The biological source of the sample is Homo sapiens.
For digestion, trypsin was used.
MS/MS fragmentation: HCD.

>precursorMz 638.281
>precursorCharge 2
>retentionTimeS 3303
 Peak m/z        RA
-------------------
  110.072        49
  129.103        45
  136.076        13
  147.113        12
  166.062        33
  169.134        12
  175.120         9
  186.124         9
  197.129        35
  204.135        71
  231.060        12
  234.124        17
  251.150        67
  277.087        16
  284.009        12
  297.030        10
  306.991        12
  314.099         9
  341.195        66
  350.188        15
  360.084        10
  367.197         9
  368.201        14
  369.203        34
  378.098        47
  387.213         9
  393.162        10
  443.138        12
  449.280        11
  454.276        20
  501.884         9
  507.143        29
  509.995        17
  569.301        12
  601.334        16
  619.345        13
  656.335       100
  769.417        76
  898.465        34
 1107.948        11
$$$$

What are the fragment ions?
- 147.113: y1
- 204.135: y2
- 341.195: y3
- 454.276: y4
- 569.301: y5
- 656.335: y6
- 769.417: y7
- 898.465: y8
- 231.060: b2
- 378.098: b3
- 507.143: b4
- 129.103: y1-H2O
- 186.124: y2-H2O
- 314.099: b3-CH4SO
- 360.084: b3-H2O
- 443.138: b4-CH4SO
- 251.150: internal-LH
- 277.087: internal-M(+15.99)E
- 110.072: immonium H

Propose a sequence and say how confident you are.
DDM(+15.99)ELSDLHGK
Probability: 99%

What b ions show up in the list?
b2, b3 and b4.